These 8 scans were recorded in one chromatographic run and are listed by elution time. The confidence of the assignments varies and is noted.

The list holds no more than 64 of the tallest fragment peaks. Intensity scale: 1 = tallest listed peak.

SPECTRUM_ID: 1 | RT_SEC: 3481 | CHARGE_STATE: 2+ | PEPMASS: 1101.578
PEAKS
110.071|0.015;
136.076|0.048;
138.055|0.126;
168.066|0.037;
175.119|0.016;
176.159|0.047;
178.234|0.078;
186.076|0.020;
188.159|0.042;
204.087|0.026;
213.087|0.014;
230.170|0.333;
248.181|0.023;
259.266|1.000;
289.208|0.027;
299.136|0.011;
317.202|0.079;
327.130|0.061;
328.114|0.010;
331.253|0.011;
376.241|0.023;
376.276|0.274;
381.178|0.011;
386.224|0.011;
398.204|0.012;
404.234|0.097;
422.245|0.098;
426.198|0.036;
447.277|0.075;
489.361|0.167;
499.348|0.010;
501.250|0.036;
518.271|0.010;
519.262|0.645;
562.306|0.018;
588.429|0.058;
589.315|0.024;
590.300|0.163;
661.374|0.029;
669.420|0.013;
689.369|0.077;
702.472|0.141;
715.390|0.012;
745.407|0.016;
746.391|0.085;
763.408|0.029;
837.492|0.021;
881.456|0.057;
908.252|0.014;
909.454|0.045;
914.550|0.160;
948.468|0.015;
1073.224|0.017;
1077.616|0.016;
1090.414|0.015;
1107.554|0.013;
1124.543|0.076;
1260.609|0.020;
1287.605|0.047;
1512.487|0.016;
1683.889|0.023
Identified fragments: 136.076 is imm Y | 213.087 is internal PD | 230.170 is whole tag | 289.208 is a1 | 317.202 is b1 | 327.130 is internal PDN | 376.241 is a2 | 376.276 is y1 | 386.224 is b2-18 | 404.234 is b2 | 426.198 is internal PDNV | 489.361 is y2 | 501.250 is b3-18 | 519.262 is b3 | 562.306 is a4 | 588.429 is y3 | 590.300 is b4 | 661.374 is a5 | 689.369 is b5 | 702.472 is y4 | 746.391 is b6 | 881.456 is a7 | 909.454 is b7 | 914.550 is y6 | 1077.616 is y7 | 1124.543 is b9 | 1287.605 is b10
Suggested sequence: [+229.1629]-SSN[+0.9840]AVGYTNYPDNVIK[+229.1629] as its M+1 isotope
Match confidence: 90%
Mods: a TMT 6/10/11-plex tag on the N-terminus, deamidation on N3 and a TMT 6/10/11-plex tag on K16

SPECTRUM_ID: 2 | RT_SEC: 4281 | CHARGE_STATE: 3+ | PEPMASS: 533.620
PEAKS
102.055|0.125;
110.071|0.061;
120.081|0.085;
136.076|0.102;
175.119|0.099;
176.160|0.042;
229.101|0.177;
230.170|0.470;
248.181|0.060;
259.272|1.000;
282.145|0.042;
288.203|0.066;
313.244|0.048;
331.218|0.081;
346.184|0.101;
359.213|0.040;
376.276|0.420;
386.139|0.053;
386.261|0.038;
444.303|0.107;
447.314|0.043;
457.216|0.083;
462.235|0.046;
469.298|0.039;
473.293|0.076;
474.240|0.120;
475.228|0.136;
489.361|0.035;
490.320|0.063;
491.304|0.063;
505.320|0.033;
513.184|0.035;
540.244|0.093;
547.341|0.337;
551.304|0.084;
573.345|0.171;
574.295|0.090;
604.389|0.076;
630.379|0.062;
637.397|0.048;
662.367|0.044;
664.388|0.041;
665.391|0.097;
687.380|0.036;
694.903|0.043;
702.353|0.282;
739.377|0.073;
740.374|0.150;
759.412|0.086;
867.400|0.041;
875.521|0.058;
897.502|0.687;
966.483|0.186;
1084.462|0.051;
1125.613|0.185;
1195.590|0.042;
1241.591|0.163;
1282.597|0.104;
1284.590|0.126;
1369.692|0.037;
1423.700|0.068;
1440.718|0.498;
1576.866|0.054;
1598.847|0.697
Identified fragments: 102.055 is imm E | 230.170 is whole tag | 331.218 is a1 | 359.213 is b1 | 376.276 is y1 | 474.240 is b2 | 702.353 is b4 | 897.502 is y5 | 1125.613 is y7 | 1598.847 is p
Suggested sequence: [+229.1629]-EDLDWAIEK[+229.1629] with a sodium ion in place of a proton (+21.982 Da); the site is not settled
Match confidence: 85%

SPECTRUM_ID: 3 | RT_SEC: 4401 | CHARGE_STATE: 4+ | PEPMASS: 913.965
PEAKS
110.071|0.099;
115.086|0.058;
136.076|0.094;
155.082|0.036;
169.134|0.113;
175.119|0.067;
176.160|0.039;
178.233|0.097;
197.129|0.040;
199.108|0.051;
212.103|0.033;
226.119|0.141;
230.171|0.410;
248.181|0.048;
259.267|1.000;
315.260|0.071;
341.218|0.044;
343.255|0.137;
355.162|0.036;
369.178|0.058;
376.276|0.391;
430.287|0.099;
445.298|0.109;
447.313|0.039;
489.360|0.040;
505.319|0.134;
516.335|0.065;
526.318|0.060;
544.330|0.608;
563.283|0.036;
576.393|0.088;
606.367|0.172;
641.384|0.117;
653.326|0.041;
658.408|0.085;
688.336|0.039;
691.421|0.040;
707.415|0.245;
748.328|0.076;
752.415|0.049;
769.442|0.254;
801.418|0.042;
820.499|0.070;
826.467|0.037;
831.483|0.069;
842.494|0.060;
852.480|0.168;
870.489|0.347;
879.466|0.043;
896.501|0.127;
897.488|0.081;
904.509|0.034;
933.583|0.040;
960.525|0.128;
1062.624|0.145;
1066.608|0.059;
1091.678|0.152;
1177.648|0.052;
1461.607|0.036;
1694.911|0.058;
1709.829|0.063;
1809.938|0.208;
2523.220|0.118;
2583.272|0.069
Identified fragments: 169.134 is internal PV-28 | 197.129 is internal PV | 199.108 is internal TP | 212.103 is internal NP | 226.119 is internal PQ | 230.171 is whole tag | 315.260 is a1 | 343.255 is b1 | 376.276 is y1 | 430.287 is b2 | 505.319 is y2 | 516.335 is a3 | 526.318 is b3-18 | 544.330 is b3 | 606.367 is y3 | 641.384 is b4 | 707.415 is y4 | 752.415 is b5-17 | 769.442 is b5 | 820.499 is y5 | 842.494 is a6 | 852.480 is b6-18 | 870.489 is b6 | 933.583 is y6 | 1062.624 is y7 | 1066.608 is b8 | 1177.648 is y8 | 1694.911 is y12 | 1809.938 is y13
Suggested sequence: [+229.1629]-ISNPQTPVPTTSEM[+15.9949]NDRDFVN[+0.9840]ELLTTEK[+229.1629] as its M+1 isotope
Match confidence: 40%
Other possibilities: [+229.1629]-ISNPQTPVPTTSEM[+15.9949]N[+0.9840]DRDFVN[+0.9840]ELLTTEK[+229.1629] - 40%
A deamidated peptide is hard to tell from a heavier isotope of the unmodified one.

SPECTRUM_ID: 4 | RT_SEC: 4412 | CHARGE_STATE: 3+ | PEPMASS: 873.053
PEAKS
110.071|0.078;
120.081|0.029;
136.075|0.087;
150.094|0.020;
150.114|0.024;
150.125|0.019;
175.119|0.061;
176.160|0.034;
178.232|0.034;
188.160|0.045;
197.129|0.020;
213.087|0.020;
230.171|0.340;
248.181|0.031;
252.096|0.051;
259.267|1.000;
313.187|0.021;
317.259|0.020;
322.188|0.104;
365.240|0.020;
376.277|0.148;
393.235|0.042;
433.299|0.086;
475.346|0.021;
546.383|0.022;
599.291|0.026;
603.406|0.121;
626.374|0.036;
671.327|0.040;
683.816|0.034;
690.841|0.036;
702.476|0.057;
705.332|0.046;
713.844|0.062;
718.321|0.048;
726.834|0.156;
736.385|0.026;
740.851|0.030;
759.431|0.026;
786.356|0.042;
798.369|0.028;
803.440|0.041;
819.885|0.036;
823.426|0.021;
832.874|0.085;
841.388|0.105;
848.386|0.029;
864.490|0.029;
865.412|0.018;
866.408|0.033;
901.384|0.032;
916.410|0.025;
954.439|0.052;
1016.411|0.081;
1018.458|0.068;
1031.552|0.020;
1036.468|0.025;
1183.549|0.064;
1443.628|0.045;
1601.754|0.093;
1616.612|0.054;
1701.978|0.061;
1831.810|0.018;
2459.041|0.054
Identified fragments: 110.071 is imm H | 120.081 is imm F | 136.075 is imm Y | 230.171 is whole tag | 365.240 is a1 | 376.277 is y1 | 393.235 is b1 | 626.374 is y3 | 671.327 is b3 | 786.356 is b4 | 901.384 is b5 | 916.410 is y12^2 | 1016.411 is b6 | 1601.754 is y10 | 1616.612 is b10 | 1831.810 is y12
Suggested sequence: [+229.1629]-YYDDDDHYYDFVESYK[+229.1629] with a sodium ion in place of a proton (+21.982 Da) (unlocalised)
Match confidence: 90%

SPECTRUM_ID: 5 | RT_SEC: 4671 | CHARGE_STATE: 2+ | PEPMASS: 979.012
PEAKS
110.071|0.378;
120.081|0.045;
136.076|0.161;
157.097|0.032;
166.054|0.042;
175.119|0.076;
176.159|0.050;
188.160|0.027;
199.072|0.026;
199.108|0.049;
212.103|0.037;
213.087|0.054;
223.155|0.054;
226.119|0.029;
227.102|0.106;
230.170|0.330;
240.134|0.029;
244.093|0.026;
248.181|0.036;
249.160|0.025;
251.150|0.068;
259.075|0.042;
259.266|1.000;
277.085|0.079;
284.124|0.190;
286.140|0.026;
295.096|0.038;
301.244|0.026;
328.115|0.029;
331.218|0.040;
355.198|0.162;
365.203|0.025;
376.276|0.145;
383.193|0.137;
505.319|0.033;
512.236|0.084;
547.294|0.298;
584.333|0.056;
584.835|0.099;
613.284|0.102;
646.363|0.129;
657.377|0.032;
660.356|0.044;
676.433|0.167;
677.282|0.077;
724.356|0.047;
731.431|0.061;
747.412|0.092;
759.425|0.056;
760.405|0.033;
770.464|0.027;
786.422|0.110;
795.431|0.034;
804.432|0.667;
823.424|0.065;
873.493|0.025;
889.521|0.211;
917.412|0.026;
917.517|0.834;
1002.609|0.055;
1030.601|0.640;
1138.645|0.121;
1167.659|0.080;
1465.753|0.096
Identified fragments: 110.071 is imm H | 157.097 is internal GV | 166.054 is y1 | 199.108 is internal PE-28 | 223.155 is internal IH-28 | 227.102 is internal PE | 230.170 is whole tag | 251.150 is internal IH | 277.085 is y2-18 | 284.124 is internal PEG | 286.140 is internal EGV | 295.096 is y2 | 331.218 is b1 | 383.193 is internal PEGV | 512.236 is internal PEGVE | 547.294 is b3 | 584.333 is b9^2 | 613.284 is y6-64 | 646.363 is b4 | 677.282 is y6 | 747.412 is b5 | 786.422 is b6-18 | 804.432 is b6 | 889.521 is a7 | 917.517 is b7 | 1002.609 is a8 | 1030.601 is b8 | 1167.659 is b9
Suggested sequence: [+229.1629]-TTDVTGIIHLPEGVEM[+15.9949]
Match confidence: 99%
Mods: a TMT 6/10/11-plex tag on the N-terminus and oxidation on M16; Peptide ends: one end was not made by the enzyme

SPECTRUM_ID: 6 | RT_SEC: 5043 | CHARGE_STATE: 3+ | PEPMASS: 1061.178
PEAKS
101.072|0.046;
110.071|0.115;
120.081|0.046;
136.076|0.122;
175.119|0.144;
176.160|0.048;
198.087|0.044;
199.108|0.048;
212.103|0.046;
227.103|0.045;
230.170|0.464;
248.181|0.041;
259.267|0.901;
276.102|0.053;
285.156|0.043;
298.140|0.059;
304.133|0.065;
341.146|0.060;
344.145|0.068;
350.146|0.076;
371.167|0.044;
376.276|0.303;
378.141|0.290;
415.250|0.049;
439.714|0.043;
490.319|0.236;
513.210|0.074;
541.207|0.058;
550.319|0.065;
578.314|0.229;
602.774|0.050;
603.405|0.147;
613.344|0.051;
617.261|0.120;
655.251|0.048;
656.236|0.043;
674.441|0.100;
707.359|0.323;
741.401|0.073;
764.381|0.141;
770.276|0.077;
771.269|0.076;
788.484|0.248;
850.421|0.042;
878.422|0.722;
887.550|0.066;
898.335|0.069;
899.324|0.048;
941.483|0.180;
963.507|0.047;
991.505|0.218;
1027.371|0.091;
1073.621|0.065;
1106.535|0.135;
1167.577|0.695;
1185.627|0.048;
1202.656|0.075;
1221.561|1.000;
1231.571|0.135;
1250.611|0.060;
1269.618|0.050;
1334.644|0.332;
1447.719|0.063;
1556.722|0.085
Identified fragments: 101.072 is imm Q | 136.076 is imm Y | 175.119 is y1 | 230.170 is whole tag | 285.156 is internal GNI | 298.140 is internal PEA | 344.145 is internal IDD | 415.250 is b3 | 550.319 is a4 | 578.314 is b4 | 613.344 is y6-64 | 707.359 is b5 | 741.401 is y7-64 | 764.381 is b6 | 850.421 is a7 | 878.422 is b7 | 941.483 is y9-64 | 963.507 is a8 | 991.505 is b8 | 1106.535 is b9 | 1167.577 is y11-64 | 1221.561 is b10 | 1231.571 is y11 | 1334.644 is b11 | 1447.719 is b12 | 1556.722 is y15-64
Suggested sequence: [+229.1629]-AGGYEGNIDDLIIGC[+57.0215]ATPEAEQGLNM[+15.9949]AR as its M+1 isotope
Match confidence: 90%
Mods: a TMT 6/10/11-plex tag on the N-terminus, carbamidomethylation on C15 and oxidation on M26

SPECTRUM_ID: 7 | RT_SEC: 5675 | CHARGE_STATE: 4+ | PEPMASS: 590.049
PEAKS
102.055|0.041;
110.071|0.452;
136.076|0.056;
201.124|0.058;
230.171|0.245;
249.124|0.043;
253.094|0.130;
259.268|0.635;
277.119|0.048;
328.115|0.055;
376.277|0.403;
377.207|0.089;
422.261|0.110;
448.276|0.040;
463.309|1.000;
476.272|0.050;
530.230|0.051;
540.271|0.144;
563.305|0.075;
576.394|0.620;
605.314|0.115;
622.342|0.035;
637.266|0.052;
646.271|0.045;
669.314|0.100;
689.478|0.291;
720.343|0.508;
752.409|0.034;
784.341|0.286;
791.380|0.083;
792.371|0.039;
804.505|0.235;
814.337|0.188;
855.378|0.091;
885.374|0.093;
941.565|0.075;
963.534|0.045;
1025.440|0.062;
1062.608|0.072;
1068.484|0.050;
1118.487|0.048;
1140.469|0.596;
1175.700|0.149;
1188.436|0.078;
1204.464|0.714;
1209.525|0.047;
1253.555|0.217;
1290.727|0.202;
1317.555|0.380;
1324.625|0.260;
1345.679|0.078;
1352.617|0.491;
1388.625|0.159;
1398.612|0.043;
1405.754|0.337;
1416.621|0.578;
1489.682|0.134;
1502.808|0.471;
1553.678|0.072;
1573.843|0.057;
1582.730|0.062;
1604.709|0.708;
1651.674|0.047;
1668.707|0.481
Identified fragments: 102.055 is imm E | 110.071 is imm H | 136.076 is imm Y | 201.124 is internal LS | 230.171 is whole tag | 253.094 is internal HD | 376.277 is y1 | 377.207 is b1 | 463.309 is y2 | 476.272 is b2-64 | 540.271 is b2 | 576.394 is y3 | 605.314 is b3-64 | 669.314 is b3 | 689.478 is y4 | 720.343 is b4-64 | 784.341 is b4 | 791.380 is b5-64 | 804.505 is y5 | 855.378 is b5 | 941.565 is y6 | 1140.469 is b8-64 | 1204.464 is b8 | 1253.555 is b9-64 | 1290.727 is y9 | 1317.555 is b9 | 1352.617 is b10-64 | 1388.625 is a10 | 1398.612 is b10-18 | 1405.754 is y10 | 1416.621 is b10 | 1489.682 is b11-64 | 1502.808 is y11 | 1553.678 is b11 | 1573.843 is y12 | 1604.709 is b12-64 | 1668.707 is b12
Suggested sequence: [+229.1629]-M[+15.9949]YEDAPDDIVHDLLSK[+229.1629] and a sodium ion in place of a proton (+21.982 Da), position not fixed by the fragments
Match confidence: 90%

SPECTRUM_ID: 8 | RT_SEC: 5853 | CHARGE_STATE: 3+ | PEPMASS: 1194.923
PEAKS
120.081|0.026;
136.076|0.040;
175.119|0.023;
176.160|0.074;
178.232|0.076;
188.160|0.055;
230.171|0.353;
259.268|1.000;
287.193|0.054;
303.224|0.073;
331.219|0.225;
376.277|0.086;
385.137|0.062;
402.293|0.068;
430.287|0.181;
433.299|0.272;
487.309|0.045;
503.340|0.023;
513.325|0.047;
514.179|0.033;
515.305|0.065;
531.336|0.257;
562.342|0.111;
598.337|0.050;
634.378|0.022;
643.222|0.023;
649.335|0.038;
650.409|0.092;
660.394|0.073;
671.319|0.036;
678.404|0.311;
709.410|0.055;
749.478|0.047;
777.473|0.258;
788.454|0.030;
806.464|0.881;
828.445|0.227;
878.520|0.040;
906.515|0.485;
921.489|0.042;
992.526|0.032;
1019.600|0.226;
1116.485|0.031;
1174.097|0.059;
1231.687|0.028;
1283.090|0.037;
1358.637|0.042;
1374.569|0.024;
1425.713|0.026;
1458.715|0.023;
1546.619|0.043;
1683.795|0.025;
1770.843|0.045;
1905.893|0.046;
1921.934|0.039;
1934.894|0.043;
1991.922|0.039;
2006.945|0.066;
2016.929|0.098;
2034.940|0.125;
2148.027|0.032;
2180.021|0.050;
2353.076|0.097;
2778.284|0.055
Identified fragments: 120.081 is imm F | 136.076 is imm Y | 230.171 is whole tag | 303.224 is a1 | 331.219 is b1 | 376.277 is y1 | 385.137 is internal PDGD | 402.293 is a2 | 430.287 is b2 | 433.299 is y2 | 503.340 is a3 | 513.325 is b3-18 | 531.336 is b3 | 562.342 is y3 | 650.409 is a4 | 660.394 is b4-18 | 678.404 is b4 | 709.410 is y4 | 749.478 is a5 | 777.473 is b5 | 788.454 is y5-18 | 806.464 is y5 | 878.520 is a6 | 906.515 is b6 | 921.489 is y6 | 992.526 is y7 | 1019.600 is b7 | 1231.687 is b9 | 1683.795 is b13 | 1770.843 is b14 | 2006.945 is a16 | 2016.929 is b16-18 | 2034.940 is b16 | 2148.027 is b17 | 2180.021 is y18
Suggested sequence: [+229.1629]-TVTFVELPDGDEESYTIVGSAEADPFEGK[+229.1629] and a sodium ion in place of a proton (+21.982 Da), position not fixed by the fragments
Match confidence: 90%

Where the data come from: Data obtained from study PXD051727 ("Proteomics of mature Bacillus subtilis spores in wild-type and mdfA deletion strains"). Organism: Bacillus subtilis PY79. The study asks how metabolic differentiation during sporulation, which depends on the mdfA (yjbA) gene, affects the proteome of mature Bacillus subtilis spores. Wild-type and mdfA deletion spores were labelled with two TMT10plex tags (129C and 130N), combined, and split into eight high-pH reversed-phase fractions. Conditions of this sample: strain: PY79; material: mature spores; extract: high pH reversed-phase peptide fraction; fraction: 2. Enzyme used for proteolysis: trypsin. The spectra were recorded on Orbitrap Fusion.